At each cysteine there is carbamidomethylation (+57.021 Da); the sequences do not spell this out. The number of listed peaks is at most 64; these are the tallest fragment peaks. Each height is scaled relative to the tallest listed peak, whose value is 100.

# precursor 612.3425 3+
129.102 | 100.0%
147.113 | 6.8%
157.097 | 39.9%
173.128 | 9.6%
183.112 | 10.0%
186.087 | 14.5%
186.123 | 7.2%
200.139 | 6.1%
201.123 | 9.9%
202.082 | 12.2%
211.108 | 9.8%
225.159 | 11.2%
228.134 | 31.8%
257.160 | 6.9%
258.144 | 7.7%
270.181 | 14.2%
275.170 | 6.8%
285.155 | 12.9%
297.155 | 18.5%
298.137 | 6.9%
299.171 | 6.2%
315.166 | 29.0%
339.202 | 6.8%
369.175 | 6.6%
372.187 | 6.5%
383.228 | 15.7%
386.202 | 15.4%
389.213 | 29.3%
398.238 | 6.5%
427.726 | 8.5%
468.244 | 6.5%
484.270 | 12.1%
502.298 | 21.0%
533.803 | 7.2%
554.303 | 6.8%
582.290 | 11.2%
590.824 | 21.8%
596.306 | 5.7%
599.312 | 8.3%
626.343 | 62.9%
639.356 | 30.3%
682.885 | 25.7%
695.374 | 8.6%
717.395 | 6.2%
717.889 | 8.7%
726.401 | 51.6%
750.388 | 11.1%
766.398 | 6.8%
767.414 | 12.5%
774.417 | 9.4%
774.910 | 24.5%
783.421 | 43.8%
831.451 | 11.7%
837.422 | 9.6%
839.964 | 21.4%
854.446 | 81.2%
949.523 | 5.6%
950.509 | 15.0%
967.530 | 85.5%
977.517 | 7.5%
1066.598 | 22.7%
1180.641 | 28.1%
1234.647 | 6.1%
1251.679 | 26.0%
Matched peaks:
147.113	y1+ +K
275.170	y2+ +Q
389.213	y3+ +N
502.298	y4+ +L
639.356	y5+ +H
767.414	y6+ +Q
854.446	y7+ +S
427.726	y7++
967.530	y8+ +L
484.270	y8++
1066.598	y9+ +V
533.803	y9++
1180.641	y10+ +N
590.824	y10++
1251.679	y11+ +A
626.343	y11++
682.885	y12++ +L
726.401	y13++ +S
783.421	y14++ +N
839.964	y15++ +L
157.097	b2+ +GV
270.181	b3+ +L
257.160	y2-H2O+
258.144	y2-NH3+
372.187	y3-NH3+
750.388	y6-NH3+
837.422	y7-NH3+
949.523	y8-H2O+
950.509	y8-NH3+
1234.647	y11-NH3+
717.395	y13-H2O++
717.889	y13-NH3++
774.417	y14-H2O++
774.910	y14-NH3++
831.451	y15-NH3++
129.102	a2+
173.128	int(SL-CO)
183.112	int(SL-H2O)
186.087	int(AN)
200.139	int(LN-CO)
201.123	int(SL)
202.082	int(NS)
228.134	int(LN)
285.155	int(ANV)
297.155	int(LNS-H2O)
299.171	int(LAN)
315.166	int(LNS)
386.202	int(NSLA)
398.238	int(LANV)
Match: GVLNSLANVLSQHLNQK
P(correct): 99%
Mods: none
Chemical formula: C79H135N25O25
Precursor error: -0.2 ppm
Protein match: HLA class II histocompatibility antigen, DM beta chain (HLA-DMB, P28068)
Position in protein: 67-83
Protein's organism: Homo sapiens

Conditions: Species sampled: Homo sapiens. Fragmentation technique: HCD.